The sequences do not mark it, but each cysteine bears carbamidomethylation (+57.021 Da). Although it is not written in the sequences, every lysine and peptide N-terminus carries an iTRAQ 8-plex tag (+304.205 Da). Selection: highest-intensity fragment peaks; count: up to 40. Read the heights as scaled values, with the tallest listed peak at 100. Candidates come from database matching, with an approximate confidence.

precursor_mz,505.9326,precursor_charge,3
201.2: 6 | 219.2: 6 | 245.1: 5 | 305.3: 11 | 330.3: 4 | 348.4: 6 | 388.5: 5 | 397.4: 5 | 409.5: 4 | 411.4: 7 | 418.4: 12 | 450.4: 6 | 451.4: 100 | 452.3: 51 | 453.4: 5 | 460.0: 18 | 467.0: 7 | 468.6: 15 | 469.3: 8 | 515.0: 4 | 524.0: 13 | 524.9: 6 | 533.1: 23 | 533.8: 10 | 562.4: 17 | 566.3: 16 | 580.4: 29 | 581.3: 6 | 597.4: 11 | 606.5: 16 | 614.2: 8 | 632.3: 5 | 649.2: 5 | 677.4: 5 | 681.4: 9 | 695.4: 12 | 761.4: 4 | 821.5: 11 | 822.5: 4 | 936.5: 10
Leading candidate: FNDGT(-h2o)DEK [80%]; else FND(-h2o)GTDEK [5%]
Observed mass: 1514.776 Da
Peaks accounted for for the first candidate: 348.4 y3^2+ | 411.4 b5^2+ | 418.4 y5^2+ | 451.4 y1 | 460.0 b6-H2O^2+ | 468.6 b6^2+ | 533.1 y7^2+ | 562.4 y2-H2O | 566.3 b2 | 580.4 y2 | 581.3 y2 isotope | 677.4 y3-H2O | 681.4 b3 | 695.4 y3 | 821.5 b5 | 822.5 b5 isotope | 936.5 b6

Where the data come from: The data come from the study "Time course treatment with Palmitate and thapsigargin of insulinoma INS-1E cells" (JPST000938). Species: Rattus rattus. The sample: material: INS-1E insulinoma cells; strain: INS-1E. Protease for the digest: trypsin. The fragmentation method was CID, and the measurements were made on LTQ Orbitrap Velos. Fragments were measured at unit resolution, so match them within 0.5 m/z.